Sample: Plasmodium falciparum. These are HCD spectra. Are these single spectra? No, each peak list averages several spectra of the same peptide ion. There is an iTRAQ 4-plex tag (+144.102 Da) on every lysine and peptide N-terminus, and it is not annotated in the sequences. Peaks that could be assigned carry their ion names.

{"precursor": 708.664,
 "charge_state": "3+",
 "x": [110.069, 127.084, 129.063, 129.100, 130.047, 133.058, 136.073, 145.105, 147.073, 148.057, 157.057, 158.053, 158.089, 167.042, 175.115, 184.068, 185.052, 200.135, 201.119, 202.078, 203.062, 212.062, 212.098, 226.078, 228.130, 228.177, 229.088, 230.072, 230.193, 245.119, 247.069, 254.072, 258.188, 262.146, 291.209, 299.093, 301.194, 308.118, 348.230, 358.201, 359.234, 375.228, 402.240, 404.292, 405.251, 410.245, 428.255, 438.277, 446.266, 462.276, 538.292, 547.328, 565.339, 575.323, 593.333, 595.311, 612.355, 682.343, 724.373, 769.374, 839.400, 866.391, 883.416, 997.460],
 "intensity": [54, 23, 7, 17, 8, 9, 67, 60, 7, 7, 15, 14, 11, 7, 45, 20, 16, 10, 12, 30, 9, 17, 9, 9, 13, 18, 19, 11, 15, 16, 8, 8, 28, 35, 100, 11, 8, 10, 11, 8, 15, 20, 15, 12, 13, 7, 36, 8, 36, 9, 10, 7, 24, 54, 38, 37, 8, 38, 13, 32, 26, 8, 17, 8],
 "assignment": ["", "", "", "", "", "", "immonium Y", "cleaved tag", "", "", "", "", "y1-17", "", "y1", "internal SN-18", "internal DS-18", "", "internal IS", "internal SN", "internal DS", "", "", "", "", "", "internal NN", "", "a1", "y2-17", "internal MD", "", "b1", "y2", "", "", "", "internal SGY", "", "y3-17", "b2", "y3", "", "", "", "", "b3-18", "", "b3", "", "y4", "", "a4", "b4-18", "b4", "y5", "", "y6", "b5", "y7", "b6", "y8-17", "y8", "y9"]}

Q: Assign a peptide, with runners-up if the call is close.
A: ITSFMDSNSNNSSGYISR (99%)

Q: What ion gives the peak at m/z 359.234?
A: The peak at m/z 359.234 is assigned to b2, which represents the first 2 residues (IT), charge 1+.

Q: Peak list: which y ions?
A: y1, y2, y3, y4, y5, y6, y7, y8 and y9.